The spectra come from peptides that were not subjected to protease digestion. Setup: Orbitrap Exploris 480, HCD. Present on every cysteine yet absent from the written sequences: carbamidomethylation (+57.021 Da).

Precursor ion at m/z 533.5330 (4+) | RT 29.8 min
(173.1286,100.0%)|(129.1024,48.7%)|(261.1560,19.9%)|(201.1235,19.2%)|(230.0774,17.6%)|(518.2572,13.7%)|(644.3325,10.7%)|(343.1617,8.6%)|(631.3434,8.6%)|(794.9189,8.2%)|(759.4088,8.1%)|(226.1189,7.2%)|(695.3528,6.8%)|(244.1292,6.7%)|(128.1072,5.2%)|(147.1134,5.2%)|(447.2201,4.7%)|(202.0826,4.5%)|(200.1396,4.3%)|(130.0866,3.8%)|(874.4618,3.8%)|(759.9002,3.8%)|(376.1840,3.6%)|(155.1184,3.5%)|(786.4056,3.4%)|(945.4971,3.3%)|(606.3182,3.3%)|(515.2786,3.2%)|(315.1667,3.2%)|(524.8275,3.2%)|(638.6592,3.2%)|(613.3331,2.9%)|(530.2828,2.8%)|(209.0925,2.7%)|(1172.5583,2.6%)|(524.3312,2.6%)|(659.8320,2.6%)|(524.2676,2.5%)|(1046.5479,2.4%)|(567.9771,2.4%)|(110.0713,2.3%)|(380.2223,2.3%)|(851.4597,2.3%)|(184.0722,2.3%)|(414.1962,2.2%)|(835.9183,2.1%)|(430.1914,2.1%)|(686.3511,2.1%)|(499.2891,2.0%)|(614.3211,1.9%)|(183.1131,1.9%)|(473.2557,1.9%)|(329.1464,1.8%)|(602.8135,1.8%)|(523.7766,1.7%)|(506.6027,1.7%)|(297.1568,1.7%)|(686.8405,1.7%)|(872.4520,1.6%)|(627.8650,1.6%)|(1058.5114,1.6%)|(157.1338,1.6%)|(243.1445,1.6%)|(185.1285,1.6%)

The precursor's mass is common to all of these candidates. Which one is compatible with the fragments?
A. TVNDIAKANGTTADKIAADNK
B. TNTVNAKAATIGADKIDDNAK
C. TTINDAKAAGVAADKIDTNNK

A

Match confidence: high, 99%
Labelled peaks:
ion	m/z
a2+	173.1286
y1-H2O+	129.1024
y2+	261.1560
b2+	201.1235
int ND	230.0774
y5+	518.2572
y19+++	644.3325
int NDI	343.1617
y6+	631.3434
y16++	794.9189
y14++	695.3528
y2-NH3+	244.1292
y1+	147.1134
y4+	447.2201
int ND-CO	202.0826
int AK	200.1396
y1-NH3+	130.0866
y8+	874.4618
y3+	376.1840
y16-NH3++	786.4056
y9+	945.4971
y18+++	606.3182
b3+	315.1667
y6-H2O+	613.3331
y16+++	530.2828
y13++	659.8320
y10+	1046.5479
y17+++	567.9771
y7++	380.2223
y17++	851.4597
int NDIA	414.1962
b4+	430.1914
y14-H2O++	686.3511
b6+	614.3211
b2-H2O+	183.1131
y9++	473.2557
int VND	329.1464
y12++	602.8135
y10++	523.7766
y15+++	506.6027
b3-H2O+	297.1568
b14++	686.8405
int IA-CO	157.1338
y2-H2O+	243.1445
int IA	185.1285